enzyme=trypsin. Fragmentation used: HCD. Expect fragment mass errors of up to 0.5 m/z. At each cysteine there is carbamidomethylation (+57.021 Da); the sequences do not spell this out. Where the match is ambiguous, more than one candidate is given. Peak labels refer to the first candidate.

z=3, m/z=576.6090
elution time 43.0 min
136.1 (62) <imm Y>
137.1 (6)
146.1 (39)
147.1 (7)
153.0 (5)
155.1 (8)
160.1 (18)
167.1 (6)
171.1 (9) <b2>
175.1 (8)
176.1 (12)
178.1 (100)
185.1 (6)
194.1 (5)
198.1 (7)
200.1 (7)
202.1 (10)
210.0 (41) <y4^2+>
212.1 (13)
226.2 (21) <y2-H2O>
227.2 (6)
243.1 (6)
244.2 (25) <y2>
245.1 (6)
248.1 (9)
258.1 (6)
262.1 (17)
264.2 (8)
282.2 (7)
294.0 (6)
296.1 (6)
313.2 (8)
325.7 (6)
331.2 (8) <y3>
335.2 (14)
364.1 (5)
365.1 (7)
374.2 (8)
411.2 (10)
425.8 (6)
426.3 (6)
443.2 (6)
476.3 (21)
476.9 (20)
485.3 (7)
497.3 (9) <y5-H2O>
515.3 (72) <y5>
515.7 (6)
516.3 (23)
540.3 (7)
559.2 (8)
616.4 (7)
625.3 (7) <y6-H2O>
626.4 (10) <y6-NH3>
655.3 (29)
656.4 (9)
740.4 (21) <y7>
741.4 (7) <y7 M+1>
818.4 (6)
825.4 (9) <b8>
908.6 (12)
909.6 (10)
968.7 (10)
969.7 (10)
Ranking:
1) LGPPSEEDYPQPSSPK: high, 98%
Modifications: none | Elemental formula: C76H114N18O28 | Theoretical neutral mass: 1726.8050 Da | Precursor mass error: +0.1 ppm | Share of listed intensity explained: 34% | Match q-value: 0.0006 | Order taken from the database: L1-G2, P3-D8, P10-Q11, P15-K16